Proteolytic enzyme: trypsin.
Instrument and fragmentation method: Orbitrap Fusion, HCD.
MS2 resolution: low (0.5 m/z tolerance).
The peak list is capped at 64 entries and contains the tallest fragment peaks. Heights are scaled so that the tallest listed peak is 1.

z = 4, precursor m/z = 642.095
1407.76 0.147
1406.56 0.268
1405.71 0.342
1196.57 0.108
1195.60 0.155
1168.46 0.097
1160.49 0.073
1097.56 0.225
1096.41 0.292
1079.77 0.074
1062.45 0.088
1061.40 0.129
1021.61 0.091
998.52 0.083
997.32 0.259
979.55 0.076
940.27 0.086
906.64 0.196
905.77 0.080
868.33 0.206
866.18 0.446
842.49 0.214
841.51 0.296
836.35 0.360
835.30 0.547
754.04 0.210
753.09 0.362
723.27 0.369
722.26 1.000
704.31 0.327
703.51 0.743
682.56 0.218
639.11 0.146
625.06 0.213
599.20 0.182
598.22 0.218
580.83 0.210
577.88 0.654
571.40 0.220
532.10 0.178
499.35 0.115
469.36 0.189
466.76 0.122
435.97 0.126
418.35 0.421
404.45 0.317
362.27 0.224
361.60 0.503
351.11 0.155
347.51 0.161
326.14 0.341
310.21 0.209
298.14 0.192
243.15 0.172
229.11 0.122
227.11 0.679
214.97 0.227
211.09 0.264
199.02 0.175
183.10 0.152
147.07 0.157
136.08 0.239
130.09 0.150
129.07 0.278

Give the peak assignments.
147.07: y(1), 199.02: y(3)^2, 625.06: y(5), 868.33: y(7), 997.32: y(8), 499.35: y(8)^2, 1096.41: y(9), 1195.60: y(10), 598.22: y(10)^2, 1405.71: y(12), 703.51: y(12)^2, 469.36: y(12)^3, 753.09: y(13)^2, 866.18: y(15)^2, 577.88: y(15)^3, 351.11: b(3), 722.26: b(6), 361.60: b(6)^2, 835.30: b(7), 418.35: b(7)^2, 466.76: b(8)^2, 1061.40: b(9), 1160.49: b(10), 580.83: b(10)^2, 129.07: y(1)-H2O, 136.08: Y immonium, 723.27: b(6) 13C, 836.35: b(7) 13C, 998.52: y(8) 13C, 1062.45: b(9) 13C, 1097.56: y(9) 13C, 1196.57: y(10) 13C, 1406.56: y(12) 13C

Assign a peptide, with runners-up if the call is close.
GHRIEEIPEVPLVVEDKVESYK (99%)

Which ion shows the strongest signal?
What appears at m/z 722.26 is b(6), namely the first 6 residues (GHRIEE), charge 1+.

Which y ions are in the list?
y1, y3, y5, y7, y8, y9, y10, y12, y13 and y15.

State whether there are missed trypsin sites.
2 left uncut: after R3 and K17.

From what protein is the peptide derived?
Large ribosomal subunit protein uL4B (rpl4-b, P02385), residues 145 to 166 (other genes whose proteins hold it: 1).